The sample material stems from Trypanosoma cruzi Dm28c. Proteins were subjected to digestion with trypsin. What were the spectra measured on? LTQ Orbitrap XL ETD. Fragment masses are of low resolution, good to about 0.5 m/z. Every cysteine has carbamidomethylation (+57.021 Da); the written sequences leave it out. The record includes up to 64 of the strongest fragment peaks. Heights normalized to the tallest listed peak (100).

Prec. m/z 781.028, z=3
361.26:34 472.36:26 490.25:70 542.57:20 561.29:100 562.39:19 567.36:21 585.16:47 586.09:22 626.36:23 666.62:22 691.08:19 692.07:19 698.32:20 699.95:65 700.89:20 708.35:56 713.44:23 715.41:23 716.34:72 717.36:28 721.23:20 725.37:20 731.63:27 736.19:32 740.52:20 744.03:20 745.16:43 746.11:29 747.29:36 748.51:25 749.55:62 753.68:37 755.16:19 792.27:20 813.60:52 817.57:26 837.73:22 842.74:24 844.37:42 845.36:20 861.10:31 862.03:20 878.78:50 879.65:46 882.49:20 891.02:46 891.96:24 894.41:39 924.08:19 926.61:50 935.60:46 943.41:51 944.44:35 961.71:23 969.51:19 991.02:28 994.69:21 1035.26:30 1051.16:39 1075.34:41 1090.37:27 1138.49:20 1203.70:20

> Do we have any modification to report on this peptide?
Yes, this peptide has oxidation on M10.

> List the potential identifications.
EGADVLMQVM[Oxidation]LDEEGFAESVR
Conf.: near certain, 99%

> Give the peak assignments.
561.29	y5
716.34	b7
490.25	y4
699.95	y12++
749.55	y13++
708.35	y6
813.60	y14++
943.41	b9
878.78	y15++
926.61	b17++
585.16	b6
891.02	b16++
935.60	y16++
844.37	b8
894.41	y8
944.44	b9 13C
361.26	y3
717.36	b7 13C
991.02	b18++
1090.37	b10
817.57	b15++
715.41	b13-H2O++
626.36	y11++
586.09	b6 13C
1138.49	y10
1203.70	b11
740.52	y13-H2O++
698.32	b7-H2O
845.36	b8 13C
562.39	y5 13C

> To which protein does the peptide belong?
Uncharacterized protein (TCDM_06825, V5BFQ6), residues 155 to 175.

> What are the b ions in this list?
b6, b7, b8, b9, b10, b11, b15, b16, b17 and b18.

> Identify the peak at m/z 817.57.
For m/z 817.57, the assignment is b15++: the first 15 residues (EGADVLMQVMLDEEG), charge 2+.

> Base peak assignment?
The peak at m/z 561.29 belongs to y5, i.e. the last 5 residues (AESVR), charge 1+.